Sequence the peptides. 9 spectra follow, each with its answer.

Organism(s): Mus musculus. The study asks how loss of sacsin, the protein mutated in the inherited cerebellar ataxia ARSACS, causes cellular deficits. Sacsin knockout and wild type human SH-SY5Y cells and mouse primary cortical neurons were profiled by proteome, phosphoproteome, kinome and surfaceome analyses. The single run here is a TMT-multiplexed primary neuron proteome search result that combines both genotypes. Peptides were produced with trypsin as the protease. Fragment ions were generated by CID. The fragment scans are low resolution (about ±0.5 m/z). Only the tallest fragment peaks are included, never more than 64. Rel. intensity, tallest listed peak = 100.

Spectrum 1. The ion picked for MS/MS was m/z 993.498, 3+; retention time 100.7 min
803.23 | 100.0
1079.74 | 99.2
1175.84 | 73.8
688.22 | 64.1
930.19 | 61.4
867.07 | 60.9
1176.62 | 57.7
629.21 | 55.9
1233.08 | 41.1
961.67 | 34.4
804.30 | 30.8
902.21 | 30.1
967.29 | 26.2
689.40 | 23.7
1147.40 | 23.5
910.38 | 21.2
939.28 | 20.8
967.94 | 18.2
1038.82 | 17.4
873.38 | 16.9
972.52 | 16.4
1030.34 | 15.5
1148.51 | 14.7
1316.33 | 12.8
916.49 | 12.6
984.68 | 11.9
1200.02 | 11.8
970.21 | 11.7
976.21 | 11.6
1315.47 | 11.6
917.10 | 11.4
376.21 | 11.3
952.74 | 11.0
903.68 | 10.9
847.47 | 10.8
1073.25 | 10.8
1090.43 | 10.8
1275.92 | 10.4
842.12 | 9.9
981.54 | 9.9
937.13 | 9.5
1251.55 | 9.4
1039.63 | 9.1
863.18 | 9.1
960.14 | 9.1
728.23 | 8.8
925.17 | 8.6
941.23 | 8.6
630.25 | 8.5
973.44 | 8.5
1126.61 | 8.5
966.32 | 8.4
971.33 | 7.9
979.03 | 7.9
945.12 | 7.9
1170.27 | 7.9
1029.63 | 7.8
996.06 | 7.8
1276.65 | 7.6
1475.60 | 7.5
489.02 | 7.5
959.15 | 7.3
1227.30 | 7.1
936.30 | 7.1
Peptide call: [TMT6plex]-QGMLDVAEELC[Carbamidomethyl]QESGLSVDPSQK[TMT6plex], probability 90%
Assignments:
376.21	y1
688.22	y4
689.40	y4 isotope
803.23	y5
804.30	y5 isotope
867.07	b13++
873.38	b6
902.21	y6
910.38	b14++
939.28	b15++
1038.82	b17++
1073.25	b8
1079.74	b18-H2O++
1315.47	b10
1475.60	b11

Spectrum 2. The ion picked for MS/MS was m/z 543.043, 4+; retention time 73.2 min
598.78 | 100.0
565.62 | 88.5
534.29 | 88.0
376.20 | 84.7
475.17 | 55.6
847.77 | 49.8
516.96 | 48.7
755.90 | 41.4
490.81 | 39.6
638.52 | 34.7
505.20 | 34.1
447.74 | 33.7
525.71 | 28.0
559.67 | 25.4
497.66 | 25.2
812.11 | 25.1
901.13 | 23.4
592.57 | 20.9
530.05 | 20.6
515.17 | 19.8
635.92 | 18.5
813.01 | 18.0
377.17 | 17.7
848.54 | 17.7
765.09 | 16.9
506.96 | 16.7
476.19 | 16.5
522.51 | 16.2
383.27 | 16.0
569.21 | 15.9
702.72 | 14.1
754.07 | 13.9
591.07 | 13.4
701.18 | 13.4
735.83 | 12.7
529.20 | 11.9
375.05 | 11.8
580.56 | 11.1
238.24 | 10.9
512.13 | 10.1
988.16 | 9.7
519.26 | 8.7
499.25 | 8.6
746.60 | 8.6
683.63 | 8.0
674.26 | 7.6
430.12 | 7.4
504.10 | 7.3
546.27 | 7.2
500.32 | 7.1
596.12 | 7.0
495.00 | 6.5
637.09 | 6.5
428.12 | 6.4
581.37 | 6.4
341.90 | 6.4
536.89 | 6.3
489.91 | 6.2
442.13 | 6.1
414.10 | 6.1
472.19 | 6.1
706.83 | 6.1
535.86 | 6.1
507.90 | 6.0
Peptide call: [TMT6plex]-YGGEEEDQPIYLAVK[TMT6plex], probability 99%
Assignments:
238.24	y2++
376.20	y1
377.17	y1 isotope
447.74	b6++
475.17	y2
476.19	y2 isotope
505.20	b7++
506.96	b3
507.90	b3 isotope
516.96	y7++
529.20	y3-NH3
546.27	y3
569.21	b8++
580.56	y8++
638.52	y9++
674.26	b10++
702.72	y10++
755.90	b11++
765.09	b5
812.11	b12++
847.77	b13++

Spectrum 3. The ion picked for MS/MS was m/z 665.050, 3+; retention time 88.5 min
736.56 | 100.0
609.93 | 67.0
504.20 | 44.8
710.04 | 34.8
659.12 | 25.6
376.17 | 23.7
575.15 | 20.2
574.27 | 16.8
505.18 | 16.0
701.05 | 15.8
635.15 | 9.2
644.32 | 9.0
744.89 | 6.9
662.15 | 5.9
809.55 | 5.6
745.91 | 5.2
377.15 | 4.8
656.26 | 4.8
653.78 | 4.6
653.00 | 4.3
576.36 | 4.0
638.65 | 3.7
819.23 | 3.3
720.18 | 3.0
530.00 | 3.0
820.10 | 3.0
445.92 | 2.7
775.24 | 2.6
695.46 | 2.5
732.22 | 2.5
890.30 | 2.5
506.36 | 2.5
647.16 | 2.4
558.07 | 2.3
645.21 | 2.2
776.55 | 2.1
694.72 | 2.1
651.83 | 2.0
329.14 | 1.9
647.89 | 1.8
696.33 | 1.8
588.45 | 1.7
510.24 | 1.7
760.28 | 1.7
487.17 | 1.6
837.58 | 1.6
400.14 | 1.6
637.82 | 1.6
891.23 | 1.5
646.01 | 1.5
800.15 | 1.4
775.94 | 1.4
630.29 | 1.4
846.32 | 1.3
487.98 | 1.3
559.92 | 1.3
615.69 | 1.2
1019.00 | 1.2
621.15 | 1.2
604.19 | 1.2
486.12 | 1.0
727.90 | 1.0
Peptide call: [TMT6plex]-DYLVVAQEALSAQK[TMT6plex], probability 99%
Assignments:
376.17	y1
377.15	y1 isotope
504.20	y2
505.18	y2 isotope
574.27	b8++
575.15	y3
609.93	b9++
644.32	y4-H2O
659.12	precursor-H2O+++
662.15	y4
710.04	b11++
720.18	b4
736.56	b12-H2O++
775.24	y5
819.23	b5
890.30	b6
891.23	b6 isotope

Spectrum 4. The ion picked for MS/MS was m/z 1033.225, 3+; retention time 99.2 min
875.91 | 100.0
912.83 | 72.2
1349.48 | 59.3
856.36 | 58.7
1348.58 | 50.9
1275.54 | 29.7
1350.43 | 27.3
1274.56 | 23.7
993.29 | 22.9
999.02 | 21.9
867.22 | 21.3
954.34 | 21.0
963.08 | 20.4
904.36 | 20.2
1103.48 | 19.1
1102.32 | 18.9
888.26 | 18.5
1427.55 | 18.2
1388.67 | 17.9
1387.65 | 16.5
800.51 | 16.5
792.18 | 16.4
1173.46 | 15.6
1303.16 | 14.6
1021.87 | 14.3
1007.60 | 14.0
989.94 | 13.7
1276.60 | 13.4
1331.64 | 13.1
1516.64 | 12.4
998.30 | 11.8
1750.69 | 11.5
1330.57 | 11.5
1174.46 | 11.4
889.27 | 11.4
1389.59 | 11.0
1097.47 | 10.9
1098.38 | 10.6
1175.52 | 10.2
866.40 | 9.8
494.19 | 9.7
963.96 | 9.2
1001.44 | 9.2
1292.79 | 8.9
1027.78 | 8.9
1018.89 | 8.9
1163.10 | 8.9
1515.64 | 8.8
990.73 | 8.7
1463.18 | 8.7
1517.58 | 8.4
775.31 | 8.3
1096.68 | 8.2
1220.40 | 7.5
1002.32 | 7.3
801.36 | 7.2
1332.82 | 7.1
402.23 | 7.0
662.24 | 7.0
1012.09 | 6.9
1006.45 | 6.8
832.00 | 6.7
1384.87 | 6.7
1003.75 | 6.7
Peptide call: [TMT6plex]-TYPALETLTEPHQLTATLNC[Carbamidomethyl]VIGVAR, probability 99%
Assignments:
402.23	y4
494.19	b2
662.24	b4
775.31	b5
856.36	b13++
866.40	y16-H2O++
875.91	y16++
888.26	y8
889.27	y8 isotope
904.36	b6
912.83	b14++
954.34	b15-NH3++ or b15-H2O++
963.08	b15++
998.30	b16++
1001.44	y9
1002.32	y9 isotope
1096.68	b18-H2O++
1097.47	y20++
1173.46	y11
1174.46	y11 isotope
1274.56	y12
1303.16	y24++
1330.57	b10-H2O
1348.58	b10 or b22++
1387.65	y13
1388.67	y13 isotope
1427.55	b11-H2O
1515.64	y14

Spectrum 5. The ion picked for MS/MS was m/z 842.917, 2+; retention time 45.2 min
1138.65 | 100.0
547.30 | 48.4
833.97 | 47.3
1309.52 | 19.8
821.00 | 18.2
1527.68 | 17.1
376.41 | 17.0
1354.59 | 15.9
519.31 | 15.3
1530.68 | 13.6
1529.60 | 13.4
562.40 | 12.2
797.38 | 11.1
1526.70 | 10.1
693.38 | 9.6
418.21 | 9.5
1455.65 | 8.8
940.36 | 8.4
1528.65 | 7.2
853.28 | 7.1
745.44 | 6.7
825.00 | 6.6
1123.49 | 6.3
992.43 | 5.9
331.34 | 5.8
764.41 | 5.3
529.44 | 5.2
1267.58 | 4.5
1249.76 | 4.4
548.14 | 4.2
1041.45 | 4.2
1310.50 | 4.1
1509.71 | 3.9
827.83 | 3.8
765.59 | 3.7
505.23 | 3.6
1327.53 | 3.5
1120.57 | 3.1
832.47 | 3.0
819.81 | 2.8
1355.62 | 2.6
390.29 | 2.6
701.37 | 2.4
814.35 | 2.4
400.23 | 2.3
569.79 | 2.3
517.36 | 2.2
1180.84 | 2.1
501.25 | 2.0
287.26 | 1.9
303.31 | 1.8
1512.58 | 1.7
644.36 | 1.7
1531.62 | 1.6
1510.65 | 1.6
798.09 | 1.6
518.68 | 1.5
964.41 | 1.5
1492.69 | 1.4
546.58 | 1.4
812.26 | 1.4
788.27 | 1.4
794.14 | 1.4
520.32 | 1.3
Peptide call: [TMT6plex]-TSEPTSC[Carbamidomethyl]MGEK[TMT6plex], probability 99%
Assignments:
331.34	b1
376.41	y1
390.29	a2
400.23	b2-H2O
418.21	b2
505.23	y2
519.31	a3
547.30	b3
548.14	b3 isotope
562.40	y3
569.79	y8++
644.36	b4
693.38	y4
745.44	b5
814.35	b6-H2O
832.47	b6
833.97	precursor-H2O++
853.28	y5
940.36	y6
992.43	b7
1041.45	y7
1120.57	y8-H2O
1123.49	b8
1138.65	y8
1267.58	y9
1309.52	b10
1310.50	b10 isotope
1354.59	y10
1355.62	y10 isotope

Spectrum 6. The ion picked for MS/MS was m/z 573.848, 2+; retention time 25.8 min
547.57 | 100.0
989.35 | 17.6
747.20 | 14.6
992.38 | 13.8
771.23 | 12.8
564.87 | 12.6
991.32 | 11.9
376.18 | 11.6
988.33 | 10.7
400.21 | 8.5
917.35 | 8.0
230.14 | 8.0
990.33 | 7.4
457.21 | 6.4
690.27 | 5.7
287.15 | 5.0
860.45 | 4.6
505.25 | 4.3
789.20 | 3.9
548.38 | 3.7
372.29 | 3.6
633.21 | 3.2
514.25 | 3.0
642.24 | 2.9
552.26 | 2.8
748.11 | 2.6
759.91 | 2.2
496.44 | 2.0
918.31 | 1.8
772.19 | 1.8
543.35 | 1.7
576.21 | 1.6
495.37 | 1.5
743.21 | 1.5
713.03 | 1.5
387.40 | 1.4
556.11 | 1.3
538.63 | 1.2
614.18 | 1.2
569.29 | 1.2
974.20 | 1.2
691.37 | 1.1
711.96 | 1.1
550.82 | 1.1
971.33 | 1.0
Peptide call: [TMT6plex]-GLGGGAEK[TMT6plex], probability 99%
Assignments:
287.15	b1
372.29	a2
376.18	y1
400.21	b2
457.21	b3
505.25	y2
514.25	b4
564.87	precursor-H2O++
633.21	y4
642.24	b6
690.27	y5
691.37	y5 isotope
747.20	y6
748.11	y6 isotope
771.23	b7
772.19	b7 isotope
860.45	y7

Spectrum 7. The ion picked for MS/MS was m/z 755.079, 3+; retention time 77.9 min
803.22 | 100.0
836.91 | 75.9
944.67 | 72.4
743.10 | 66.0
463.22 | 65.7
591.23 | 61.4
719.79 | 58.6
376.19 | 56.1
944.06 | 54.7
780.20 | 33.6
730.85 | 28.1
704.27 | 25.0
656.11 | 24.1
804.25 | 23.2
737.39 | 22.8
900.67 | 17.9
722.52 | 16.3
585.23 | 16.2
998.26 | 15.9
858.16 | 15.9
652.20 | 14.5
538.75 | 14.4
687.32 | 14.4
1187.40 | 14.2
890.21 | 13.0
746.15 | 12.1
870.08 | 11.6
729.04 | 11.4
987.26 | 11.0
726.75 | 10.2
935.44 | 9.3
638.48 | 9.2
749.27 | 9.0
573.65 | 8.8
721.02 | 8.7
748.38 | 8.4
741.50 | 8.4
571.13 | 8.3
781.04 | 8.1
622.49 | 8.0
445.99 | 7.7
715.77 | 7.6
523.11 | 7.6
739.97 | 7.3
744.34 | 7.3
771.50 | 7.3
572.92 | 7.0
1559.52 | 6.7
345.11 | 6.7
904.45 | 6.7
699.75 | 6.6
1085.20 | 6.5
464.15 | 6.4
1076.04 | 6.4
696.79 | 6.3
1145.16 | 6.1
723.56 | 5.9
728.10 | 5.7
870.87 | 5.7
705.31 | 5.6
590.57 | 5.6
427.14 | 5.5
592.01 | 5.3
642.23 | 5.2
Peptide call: [TMT6plex]-DTPLFPSSLGEGEIQSK[TMT6plex], probability 99%
Assignments:
345.11	b1
376.19	y1
463.22	y2
464.15	y2 isotope
538.75	y8++
585.23	b9-H2O++
591.23	y3
656.11	b4
687.32	b11++ or y4-NH3
704.27	y4
705.31	y4 isotope
715.77	b12++
730.85	y12++
749.27	precursor-H2O+++
780.20	b13++
803.22	b5
836.91	b14++
890.21	y6
935.44	b16-H2O++
944.67	b16++
987.26	b7
1187.40	b9
1559.52	b13

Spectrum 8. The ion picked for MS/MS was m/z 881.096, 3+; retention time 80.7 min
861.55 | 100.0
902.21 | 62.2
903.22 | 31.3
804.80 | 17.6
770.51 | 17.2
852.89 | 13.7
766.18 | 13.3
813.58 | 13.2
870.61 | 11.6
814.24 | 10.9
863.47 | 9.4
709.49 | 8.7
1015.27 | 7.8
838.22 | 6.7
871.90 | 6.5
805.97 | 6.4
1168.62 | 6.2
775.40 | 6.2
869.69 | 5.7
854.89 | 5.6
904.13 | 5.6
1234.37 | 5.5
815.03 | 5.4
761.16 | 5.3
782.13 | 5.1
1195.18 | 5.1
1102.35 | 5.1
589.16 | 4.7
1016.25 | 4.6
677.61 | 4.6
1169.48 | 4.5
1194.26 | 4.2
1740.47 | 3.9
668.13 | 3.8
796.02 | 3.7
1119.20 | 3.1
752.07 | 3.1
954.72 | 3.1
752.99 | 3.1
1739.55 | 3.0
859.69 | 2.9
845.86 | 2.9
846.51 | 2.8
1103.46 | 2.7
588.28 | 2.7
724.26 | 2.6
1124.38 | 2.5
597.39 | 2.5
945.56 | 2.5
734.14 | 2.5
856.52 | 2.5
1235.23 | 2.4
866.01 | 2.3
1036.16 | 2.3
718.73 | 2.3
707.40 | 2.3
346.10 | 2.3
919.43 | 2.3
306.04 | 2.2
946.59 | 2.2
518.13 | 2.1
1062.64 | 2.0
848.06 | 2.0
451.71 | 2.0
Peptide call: [TMT6plex]-LFGNSGAC[Carbamidomethyl]SAC[Carbamidomethyl]GQSIPASELVMR, probability 90%
Assignments:
306.04	y2
451.71	y8++
724.26	y13++
770.51	b13++
804.80	b14-H2O++
813.58	b14++
861.55	b15-H2O++
870.61	b15++
902.21	y8
903.22	y8 isotope
945.56	b17-H2O++
954.72	b17++
1062.64	b19++
1119.20	b20++
1168.62	b21++
1234.37	b22++

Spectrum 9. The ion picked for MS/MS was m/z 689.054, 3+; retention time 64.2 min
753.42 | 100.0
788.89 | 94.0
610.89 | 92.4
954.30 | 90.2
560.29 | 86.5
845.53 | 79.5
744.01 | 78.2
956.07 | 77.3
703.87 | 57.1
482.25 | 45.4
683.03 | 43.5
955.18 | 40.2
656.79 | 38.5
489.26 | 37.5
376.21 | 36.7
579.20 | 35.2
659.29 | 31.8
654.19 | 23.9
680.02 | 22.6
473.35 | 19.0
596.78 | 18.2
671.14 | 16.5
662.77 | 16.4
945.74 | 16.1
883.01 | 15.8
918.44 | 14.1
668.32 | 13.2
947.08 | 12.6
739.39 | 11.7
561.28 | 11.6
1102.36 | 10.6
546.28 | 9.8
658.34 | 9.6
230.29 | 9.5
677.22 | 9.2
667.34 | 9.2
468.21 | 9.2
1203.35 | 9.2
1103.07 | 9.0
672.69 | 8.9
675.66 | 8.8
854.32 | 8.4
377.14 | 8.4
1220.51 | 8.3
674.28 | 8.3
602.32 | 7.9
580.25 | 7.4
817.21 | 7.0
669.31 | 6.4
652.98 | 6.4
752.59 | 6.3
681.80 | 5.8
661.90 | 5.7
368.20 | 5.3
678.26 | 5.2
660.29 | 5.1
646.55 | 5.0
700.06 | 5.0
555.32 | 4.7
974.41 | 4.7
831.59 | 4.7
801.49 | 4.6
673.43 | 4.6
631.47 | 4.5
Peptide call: [TMT6plex]-AYDRVEQEWVAIK[TMT6plex], probability 99%
Assignments:
368.20	b4++
376.21	y1
377.14	y1 isotope
473.35	b6-H2O++
482.25	b6++
489.26	y2
546.28	b7++
560.29	y3
561.28	y3 isotope
579.20	b3
580.25	b3 isotope
610.89	b8++
659.29	y4
660.29	y4 isotope
683.03	precursor-H2O+++
703.87	b9++
744.01	y10++
753.42	b10++
788.89	b11++
801.49	y11++
845.53	y5 or b12++
883.01	y12++
974.41	y6
1220.51	b8